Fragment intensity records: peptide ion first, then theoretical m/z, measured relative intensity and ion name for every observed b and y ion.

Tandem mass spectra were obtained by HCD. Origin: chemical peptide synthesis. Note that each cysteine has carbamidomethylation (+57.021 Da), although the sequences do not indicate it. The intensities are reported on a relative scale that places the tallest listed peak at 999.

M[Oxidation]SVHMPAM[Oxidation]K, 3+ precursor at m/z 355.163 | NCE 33
- 462.238	999 "y_4"
- 334.143	834 "b_3"
- 147.113	672 "y_1"
- 294.148	559 "y_2"
- 365.185	409 "y_3"
- 231.623	236 "y_4^2"
- 365.672	214 "y_6^2"
- 593.279	211 "y_5"
- 471.202	190 "b_4"
- 235.075	163 "b_2"

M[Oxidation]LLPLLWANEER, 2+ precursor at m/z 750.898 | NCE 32
- 1127.584	999 "y_9"
- 374.211	423 "b_3"
- 261.127	370 "b_2"
- 804.363	153 "y_6"
- 917.448	106 "y_7"
- 1240.668	94 "y_10"
- 618.284	70 "y_5"
- 564.296	49 "y_9^2"
- 1030.532	42 "y_8"
- 304.162	32 "y_2"
- 175.119	25 "y_1"
- 547.247	24 "y_4"
- 620.838	18 "y_10^2"
- 471.264	14 "b_4"
- 584.348	13 "b_5"
- 1353.753	8 "y_11"
- 697.432	6 "b_6"
- 433.204	5 "y_3"
- 402.685	2 "y_6^2"

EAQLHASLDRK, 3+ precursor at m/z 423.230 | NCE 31
- 413.730	999 "y_7^2"
- 689.394	848 "y_6"
- 618.357	560 "y_5"
- 470.272	389 "y_8^2"
- 418.241	316 "y_3"
- 303.214	256 "y_2"
- 561.289	250 "b_10^2"
- 531.325	237 "y_4"
- 826.453	165 "y_7"
- 345.201	151 "y_6^2"
- 152.111	150 "y_2^2"
- 569.820	147 "y_10^2"
- 534.301	115 "y_9^2"
- 147.113	96 "y_1"
- 290.148	79 "b_5^2"
- 309.682	76 "y_5^2"
- 266.166	29 "y_4^2"
- 939.537	25 "y_8"
- 201.087	19 "b_2"

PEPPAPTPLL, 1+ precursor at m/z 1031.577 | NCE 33
- 805.482	999 "y_8"
- 342.239	214 "y_3"
- 540.339	135 "y_5"
- 227.103	74 "b_2"
- 708.429	65 "y_7"
- 492.245	50 "b_5"
- 324.155	41 "b_3"
- 690.346	32 "b_7"
- 611.376	24 "y_6"
- 443.286	20 "y_4"
- 421.208	17 "b_4"
- 900.483	14 "b_9"
- 589.298	13 "b_6"
- 245.186	9 "y_2"

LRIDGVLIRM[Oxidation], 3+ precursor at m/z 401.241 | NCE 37
- 555.325	999 "b_5"
- 435.238	519 "y_3"
- 498.303	514 "b_4"
- 548.323	363 "y_4"
- 654.393	241 "b_6"
- 270.192	208 "b_2"
- 322.154	192 "y_2"
- 383.277	77 "b_3"
- 166.053	29 "y_1"
- 274.665	18 "y_4^2"
- 767.477	16 "b_7"
- 218.123	12 "y_3^2"
- 249.655	6 "b_4^2"

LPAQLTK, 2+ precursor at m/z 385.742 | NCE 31
- 329.200	999 "y_6^2"
- 657.393	453 "y_6"
- 560.340	321 "y_5"
- 410.240	100 "b_4"
- 147.113	82 "y_1"
- 489.303	82 "y_4"
- 361.245	75 "y_3"
- 248.160	65 "y_2"
- 211.144	49 "b_2"
- 282.181	6 "b_3"